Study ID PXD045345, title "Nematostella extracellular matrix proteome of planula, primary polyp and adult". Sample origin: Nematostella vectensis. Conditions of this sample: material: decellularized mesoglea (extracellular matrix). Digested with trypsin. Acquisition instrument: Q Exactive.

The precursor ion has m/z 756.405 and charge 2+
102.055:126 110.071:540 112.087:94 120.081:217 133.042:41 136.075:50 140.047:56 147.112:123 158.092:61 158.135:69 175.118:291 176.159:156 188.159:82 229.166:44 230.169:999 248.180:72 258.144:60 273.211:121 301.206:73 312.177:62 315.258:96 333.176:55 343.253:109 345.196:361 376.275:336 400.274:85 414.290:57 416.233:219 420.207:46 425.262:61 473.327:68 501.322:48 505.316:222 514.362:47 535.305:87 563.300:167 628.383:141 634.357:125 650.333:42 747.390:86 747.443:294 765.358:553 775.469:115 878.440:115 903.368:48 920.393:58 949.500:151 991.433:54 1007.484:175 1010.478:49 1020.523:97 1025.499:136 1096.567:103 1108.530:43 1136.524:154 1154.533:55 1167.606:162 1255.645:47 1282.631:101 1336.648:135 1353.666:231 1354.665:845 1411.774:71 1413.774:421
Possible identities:
#1 (tmt)-DAFSDLEEK(tmt) (very strong, 99%)
Mods: a TMT 6/10/11-plex tag on the N-terminus and a TMT 6/10/11-plex tag on K9; Molecular formula: C61[13C]8H108N12[15N]2O23; Calculated mass: 1510.7921 Da; Bond coverage: 8 of 8; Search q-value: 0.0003; Protein match: Carboxymuconolactone decarboxylase-like domain-containing protein (NEMVEDRAFT_v1g247625, A7SVC5); Protein's organism: Nematostella vectensis; Order not shown by the fragments: none
Peak labels:
Imm-E: 102.055
Imm-F: 120.081
whole tag: 230.169
b1+: 345.196
y1+: 376.275
b2+: 416.233
y2+: 505.316
a3+: 535.305
b3+: 563.300
y3+: 634.357
b4+: 650.333
precursor-H2O++: 747.390
y4+: 747.443
b5+: 765.358
b6+: 878.440
y6+: 949.500
b7+: 1007.484
y7+: 1096.567
a8+: 1108.530
b8+: 1136.524
y8+: 1167.606